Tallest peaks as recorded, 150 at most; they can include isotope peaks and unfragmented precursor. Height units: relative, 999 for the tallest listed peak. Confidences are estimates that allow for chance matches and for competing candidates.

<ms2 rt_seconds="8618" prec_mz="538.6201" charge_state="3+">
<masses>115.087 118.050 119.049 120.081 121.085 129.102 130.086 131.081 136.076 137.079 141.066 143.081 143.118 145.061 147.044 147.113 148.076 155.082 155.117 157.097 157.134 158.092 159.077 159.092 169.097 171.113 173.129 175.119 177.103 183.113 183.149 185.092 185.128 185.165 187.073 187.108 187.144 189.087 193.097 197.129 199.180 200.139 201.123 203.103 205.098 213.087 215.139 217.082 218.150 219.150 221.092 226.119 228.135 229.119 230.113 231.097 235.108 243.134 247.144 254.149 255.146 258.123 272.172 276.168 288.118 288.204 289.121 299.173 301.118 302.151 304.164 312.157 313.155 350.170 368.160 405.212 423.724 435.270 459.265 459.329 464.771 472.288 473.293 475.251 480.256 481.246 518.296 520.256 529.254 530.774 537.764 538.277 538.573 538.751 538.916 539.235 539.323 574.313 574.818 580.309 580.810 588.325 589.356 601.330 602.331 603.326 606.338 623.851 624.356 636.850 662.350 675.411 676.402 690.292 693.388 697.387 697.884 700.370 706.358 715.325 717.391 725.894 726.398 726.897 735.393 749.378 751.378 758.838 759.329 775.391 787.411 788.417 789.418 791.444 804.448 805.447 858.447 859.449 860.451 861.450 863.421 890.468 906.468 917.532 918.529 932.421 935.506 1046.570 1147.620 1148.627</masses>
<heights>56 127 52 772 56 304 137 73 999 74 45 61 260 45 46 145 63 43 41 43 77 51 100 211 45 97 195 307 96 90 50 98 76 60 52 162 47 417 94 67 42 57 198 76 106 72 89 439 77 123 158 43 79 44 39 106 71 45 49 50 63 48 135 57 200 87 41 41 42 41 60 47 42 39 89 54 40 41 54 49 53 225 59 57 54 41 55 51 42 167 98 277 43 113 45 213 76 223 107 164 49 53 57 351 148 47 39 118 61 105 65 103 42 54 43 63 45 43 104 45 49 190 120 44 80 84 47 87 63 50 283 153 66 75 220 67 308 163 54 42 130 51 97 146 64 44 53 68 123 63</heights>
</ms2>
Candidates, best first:
- YGFVTEIETDKIAK, probability 0.99
Formula: C74H116N16O24; Explained intensity: 36%; Bonds covered: 11 of 13; Order not fixed by the main ion series: T9-D10, K11-I12
Peak identities: Imm-F (120.081), Imm-F isotope (121.085), y1-H2O+ (129.102), y1-NH3+ (130.086), Imm-Y (136.076), Imm-Y isotope (137.079), y1+ (147.113), a2+ (193.097), y2-H2O+ (200.139), y2-NH3+ (201.123), y2+ (218.150), b2+ (221.092), internal GFV (304.164), b3+ (368.160), internal GFVT (405.212), y8++ (459.265), y4+ (459.329), y10++ (574.313), y10++ isotope (574.818), y11++ (623.851), y11++ isotope (624.356), y6+ (675.411), y12++ (697.387), y12++ isotope (697.884), y13++ (725.894), y13++ isotope (726.398), y13++ 2nd isotope (726.897), y7-NH3+ (787.411), y7-NH3+ isotope (788.417), y7-NH3+ 2nd isotope (789.418), y7+ (804.448), y7+ isotope (805.447), y8+ (917.532), y8+ isotope (918.529), y9+ (1046.570), y10+ (1147.620), y10+ isotope (1148.627)

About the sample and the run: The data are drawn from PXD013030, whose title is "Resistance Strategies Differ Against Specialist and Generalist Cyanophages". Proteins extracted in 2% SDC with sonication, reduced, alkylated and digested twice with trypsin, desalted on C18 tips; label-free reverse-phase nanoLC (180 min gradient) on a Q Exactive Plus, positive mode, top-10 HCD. Sample details: organism: Synechococcus; treatment: cyanophage infection. The proteins underwent trypsin digestion. The fragmentation method was HCD.